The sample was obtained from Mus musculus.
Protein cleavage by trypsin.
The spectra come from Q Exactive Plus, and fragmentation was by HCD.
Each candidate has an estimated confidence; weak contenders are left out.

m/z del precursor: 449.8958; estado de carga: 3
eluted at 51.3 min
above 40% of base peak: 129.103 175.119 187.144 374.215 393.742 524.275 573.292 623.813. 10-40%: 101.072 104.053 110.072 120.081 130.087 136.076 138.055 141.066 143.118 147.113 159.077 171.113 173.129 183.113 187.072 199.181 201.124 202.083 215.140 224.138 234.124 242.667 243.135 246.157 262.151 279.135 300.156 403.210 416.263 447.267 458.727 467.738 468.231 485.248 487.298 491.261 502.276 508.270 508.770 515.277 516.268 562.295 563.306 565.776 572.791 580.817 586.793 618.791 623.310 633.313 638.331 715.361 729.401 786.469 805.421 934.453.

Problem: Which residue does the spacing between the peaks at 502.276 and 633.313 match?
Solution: The spacing of 131.037 matches methionine (M), whose residue mass is 131.040.

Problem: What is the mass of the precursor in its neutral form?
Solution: Multiplying (m/z − 1.00728) by 3 gives a neutral mass of 1346.666 Da.

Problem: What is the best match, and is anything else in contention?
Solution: TLKEENMQQAR
Estimated confidence: 99%

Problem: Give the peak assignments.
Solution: 101.072 (immonium Q), 104.053 (immonium M), 175.119 (y(1)), 187.144 (a(2)), 215.140 (b(2)), 246.157 (y(2)), 374.215 (y(3)), 485.248 (y(4)-17), 502.276 (y(4)), 623.813 (y(10)^2), 633.313 (y(5)), 715.361 (b(6))

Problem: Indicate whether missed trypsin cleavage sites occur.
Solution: 1 left uncut: after K3.